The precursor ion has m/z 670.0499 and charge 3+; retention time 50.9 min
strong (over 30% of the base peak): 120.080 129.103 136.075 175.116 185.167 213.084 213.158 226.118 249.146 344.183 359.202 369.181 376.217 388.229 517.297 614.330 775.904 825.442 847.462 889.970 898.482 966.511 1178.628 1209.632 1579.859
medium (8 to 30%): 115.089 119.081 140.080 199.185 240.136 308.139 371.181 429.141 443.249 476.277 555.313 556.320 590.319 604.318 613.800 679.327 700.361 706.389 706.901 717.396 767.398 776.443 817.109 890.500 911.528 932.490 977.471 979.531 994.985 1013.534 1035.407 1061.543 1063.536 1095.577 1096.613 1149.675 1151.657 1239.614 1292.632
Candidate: LVEVRPQINELLSEGRR - high, 90%
Mods: none
Formula: C86H150N28O27
Calculated monoisotopic mass: 2007.1225 Da
Intensity explained: 31%
Bond coverage: 6 of 16
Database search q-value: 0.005
Neutral mass: 2007.128 Da
Ion assignments: [(175.116, "y1"), (185.167, "a2"), (213.158, "b2"), (359.202, "y6++"), (443.249, "internal ELLS"), (604.318, "y5"), (700.361, "y6-NH3"), (706.389, "y12++"), (717.396, "y6"), (775.904, "y13-NH3++"), (825.442, "y14-NH3++"), (889.970, "y15-NH3++"), (898.482, "y15++"), (1178.628, "b10")]

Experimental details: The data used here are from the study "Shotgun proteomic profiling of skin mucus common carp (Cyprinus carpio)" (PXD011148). Organism: Cyprinus carpio. The sample: material: skin mucus; treatment: Ichthyophthirius multifiliis exposure by cohabitation; time: 9 days post-exposure; group: exposed 9 days. Proteins were subjected to digestion with trypsin. The instrument used was TripleTOF 5600.